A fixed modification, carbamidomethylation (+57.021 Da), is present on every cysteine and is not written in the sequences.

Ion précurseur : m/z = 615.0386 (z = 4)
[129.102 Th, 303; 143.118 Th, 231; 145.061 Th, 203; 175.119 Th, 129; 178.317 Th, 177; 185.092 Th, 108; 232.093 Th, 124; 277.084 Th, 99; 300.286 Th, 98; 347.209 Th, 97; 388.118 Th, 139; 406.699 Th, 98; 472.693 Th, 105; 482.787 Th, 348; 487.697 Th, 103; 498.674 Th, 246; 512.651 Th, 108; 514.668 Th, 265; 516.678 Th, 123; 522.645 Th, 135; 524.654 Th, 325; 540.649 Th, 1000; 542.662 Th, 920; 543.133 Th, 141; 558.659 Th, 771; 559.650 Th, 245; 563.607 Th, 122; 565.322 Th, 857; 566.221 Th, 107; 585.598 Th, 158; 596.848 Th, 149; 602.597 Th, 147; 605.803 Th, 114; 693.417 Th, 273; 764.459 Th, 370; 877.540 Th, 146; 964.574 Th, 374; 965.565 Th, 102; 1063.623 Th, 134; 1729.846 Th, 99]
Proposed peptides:
1. SGSPSDNSGAEEM[Oxidation]EVSLAKPK[Formyl]HR (35%)
Precursor neutral mass: 2456.125 Da
Identified fragments:
- y1, 175.119
- y4, 565.322
- y5, 693.417
- y5++, 347.209
- y6, 764.459
- y7, 877.540
- y8, 964.574
- y8++, 482.787
- y9, 1063.623
- y10++, 596.848
- b2, 145.061
- b3, 232.093

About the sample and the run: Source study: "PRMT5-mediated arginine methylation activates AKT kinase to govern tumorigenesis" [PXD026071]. The sample was prepared from Homo sapiens. Recorded for this sample: strain: HEK293T; material: cells; genotype: HA-AKT1 overexpression; time: 48 h post transfection; extract: HA immunoprecipitation, AKT1 gel band. Enzyme: trypsin. These are HCD spectra acquired on Orbitrap Fusion Lumos.